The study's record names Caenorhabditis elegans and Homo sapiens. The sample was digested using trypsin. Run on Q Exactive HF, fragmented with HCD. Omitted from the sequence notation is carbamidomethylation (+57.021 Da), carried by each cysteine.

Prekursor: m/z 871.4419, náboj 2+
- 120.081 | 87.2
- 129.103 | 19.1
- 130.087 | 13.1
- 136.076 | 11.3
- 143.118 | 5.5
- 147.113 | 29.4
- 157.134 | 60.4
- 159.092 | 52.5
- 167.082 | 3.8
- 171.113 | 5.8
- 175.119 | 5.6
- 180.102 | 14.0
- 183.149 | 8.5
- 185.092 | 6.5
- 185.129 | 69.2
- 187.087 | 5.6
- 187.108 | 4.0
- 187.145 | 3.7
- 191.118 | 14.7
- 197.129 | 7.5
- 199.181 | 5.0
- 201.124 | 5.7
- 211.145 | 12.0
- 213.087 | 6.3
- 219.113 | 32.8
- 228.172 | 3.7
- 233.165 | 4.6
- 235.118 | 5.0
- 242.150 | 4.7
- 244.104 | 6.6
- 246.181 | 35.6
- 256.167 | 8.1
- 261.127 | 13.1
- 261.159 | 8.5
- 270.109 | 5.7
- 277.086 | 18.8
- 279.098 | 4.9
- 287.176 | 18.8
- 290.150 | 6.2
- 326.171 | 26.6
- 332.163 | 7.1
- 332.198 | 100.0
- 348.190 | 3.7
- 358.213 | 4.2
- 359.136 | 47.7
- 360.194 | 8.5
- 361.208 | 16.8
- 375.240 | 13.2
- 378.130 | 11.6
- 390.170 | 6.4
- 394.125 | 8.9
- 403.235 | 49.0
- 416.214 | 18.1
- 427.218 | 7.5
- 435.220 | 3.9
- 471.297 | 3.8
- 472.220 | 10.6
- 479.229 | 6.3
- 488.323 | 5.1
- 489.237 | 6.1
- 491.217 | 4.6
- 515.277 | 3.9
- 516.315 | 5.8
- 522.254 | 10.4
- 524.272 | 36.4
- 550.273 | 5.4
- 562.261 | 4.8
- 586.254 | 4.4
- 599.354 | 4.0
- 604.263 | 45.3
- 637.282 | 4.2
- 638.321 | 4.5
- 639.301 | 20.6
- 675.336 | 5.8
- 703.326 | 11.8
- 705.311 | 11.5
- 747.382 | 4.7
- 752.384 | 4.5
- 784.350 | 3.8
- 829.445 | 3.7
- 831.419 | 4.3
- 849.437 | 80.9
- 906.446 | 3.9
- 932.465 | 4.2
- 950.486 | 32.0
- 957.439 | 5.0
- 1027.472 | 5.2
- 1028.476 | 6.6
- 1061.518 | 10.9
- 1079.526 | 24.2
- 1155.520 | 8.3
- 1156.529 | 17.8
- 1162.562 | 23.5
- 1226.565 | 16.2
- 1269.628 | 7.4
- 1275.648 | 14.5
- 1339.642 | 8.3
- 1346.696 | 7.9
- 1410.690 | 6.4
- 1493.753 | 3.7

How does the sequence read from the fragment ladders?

Precursor m/z = 871.4419, charge = 2+, neutral mass = 1740.869 Da.

y ladder from the C-terminus, baseline water + proton = 19.018:
y1 147.113: +128.095 = K
y2 246.181: +99.068 = V
y3 361.208: +115.027 = D
y4 524.272: +163.064 = Y
y5 639.301: +115.029 = D
y6 752.384: +113.083 = L/I
y7 849.437: +97.053 = P
y8 950.486: +101.049 = T
y9 1079.526: +129.040 = E
y10 1226.565: +147.039 = M(+15.99)
y11 1339.642: +113.077 = L/I
y12 1410.690: +71.048 = A
Beyond the last y ion, up to the whole peptide (MH+): 331.19 = an unread stretch

Reading from the N-terminal end, the b series starts at a proton (1.007):
b2 185.129: +184.122 = a gap that may be A + L/I (this step gives no order)
b3 332.198: +147.069 = F
b4 403.235: +71.037 = A
b5 516.315: +113.080 = L/I

Result: <184.122>FALM[+15.9949]ETPLDYDVK, incomplete where a mass is shown. L is written for L/I.

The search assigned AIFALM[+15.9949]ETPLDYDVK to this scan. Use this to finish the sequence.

184.122: AI, 184.121 by calculation
Its calculated mass is 1740.864 Da, and the precursor gives 1740.869.

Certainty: secure, 99%
Annotation: imm. F = 120.081, y1-H2O = 129.103, y1-NH3 = 130.087, imm. Y = 136.076, y1 = 147.113, a2 = 157.134, PL-CO internal = 183.149, b2 = 185.129, FA-CO internal = 191.118, PL internal = 211.145, FA internal = 219.113, y2-H2O = 228.172, IF-CO internal = 233.165, y2 = 246.181, LM[+15.9949] internal = 261.127, IF internal = 261.159, M[+15.9949]E internal = 277.086, DY internal = 279.098, PLD internal = 326.171, ALM[+15.9949] internal = 332.163, b3 = 332.198, y3 = 361.208, a4 = 375.240, LM[+15.9949]E internal = 390.170, DYD internal = 394.125, b4 = 403.235, y7-H2O 2+ = 416.214, TPLD internal = 427.218, a5 = 488.323, PLDY internal = 489.237, LM[+15.9949]ET internal = 491.217, b5 = 516.315, y4 = 524.272, b6-CH4SO = 599.354, PLDYD internal = 604.263, y5 = 639.301, PLDYDV internal = 703.326, y6 = 752.384, b8-CH4SO = 829.445, y7-H2O = 831.419, y7 = 849.437, y8 = 950.486, y9-H2O = 1061.518, y9 = 1079.526, y10-CH4SO = 1162.562, y10 = 1226.565, y11-CH4SO = 1275.648, y11 = 1339.642, y12 = 1410.690, y13-CH4SO = 1493.753
Another precursor seems to contribute: DGWLIGAAATFDSSSNK [z=2] - y3 = 348.190, b3 = 359.136, y4 = 435.220, b4 = 472.220, y5 = 522.254, y6 = 637.282, y7 = 784.350, y10 = 1027.472